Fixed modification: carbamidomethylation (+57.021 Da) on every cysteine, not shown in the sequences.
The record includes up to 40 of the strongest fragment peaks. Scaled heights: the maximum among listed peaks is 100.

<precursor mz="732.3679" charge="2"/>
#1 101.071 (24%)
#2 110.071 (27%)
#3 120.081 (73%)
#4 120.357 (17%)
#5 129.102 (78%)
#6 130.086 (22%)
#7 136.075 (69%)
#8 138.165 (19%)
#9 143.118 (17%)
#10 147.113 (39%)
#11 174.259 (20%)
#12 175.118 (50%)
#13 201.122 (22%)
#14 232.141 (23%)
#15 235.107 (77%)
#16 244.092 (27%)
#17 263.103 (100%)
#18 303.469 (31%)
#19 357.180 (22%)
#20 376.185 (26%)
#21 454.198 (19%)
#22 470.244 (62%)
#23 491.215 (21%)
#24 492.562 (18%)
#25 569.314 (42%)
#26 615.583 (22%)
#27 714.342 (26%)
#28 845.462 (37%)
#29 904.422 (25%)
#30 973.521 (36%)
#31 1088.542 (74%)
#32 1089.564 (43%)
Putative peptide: DFIDQIYVTHGR (confident, 99%)
PTMs: none; Formula: C66H98N18O20; Calculated monoisotopic mass: 1462.7205 Da; Bonds covered: 8 of 11; Protein's organism: Bacillus atrophaeus; Precursor neutral mass: 1462.721 Da; Order taken from the database: D1-F2, I6-Y7, T9-H10
Ions assigned: y1 = 175.118; y2 = 232.141; y4 = 470.244; y5 = 569.314; y7 = 845.462; y8 = 973.521; y9 = 1088.542; b2 = 263.103; b3 = 376.185; b4 = 491.215; b6-18 = 714.342; a2 = 235.107; int. VT = 201.122; int. DQ = 244.092; immonium Q = 101.071; immonium H = 110.071; immonium F = 120.081; immonium Y = 136.075

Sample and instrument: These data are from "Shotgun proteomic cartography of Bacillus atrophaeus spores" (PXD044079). Sampled organism(s): Bacillus atrophaeus ATCC 9372. The sample: strain: ATCC 9372; material: spores; extract: SDS-PAGE single band, trypsin digest. The sample was digested using trypsin. Spectra from Q Exactive HF.